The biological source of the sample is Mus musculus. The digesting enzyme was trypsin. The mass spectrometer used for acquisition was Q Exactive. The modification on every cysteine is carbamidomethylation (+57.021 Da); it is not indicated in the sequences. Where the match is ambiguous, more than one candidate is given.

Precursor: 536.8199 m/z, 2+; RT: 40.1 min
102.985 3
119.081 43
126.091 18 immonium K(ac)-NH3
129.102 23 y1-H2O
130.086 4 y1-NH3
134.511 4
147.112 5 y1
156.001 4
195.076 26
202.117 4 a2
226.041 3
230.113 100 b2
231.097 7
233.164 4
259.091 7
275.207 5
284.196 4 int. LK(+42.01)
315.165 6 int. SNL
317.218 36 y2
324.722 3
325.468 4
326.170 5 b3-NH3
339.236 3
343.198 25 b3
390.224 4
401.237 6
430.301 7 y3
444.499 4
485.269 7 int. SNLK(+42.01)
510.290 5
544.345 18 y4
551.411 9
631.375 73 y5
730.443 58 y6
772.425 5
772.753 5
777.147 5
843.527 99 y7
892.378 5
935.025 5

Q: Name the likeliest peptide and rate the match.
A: TQLVSNLK(+42.01)K (99%)

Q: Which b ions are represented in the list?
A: b2 and b3.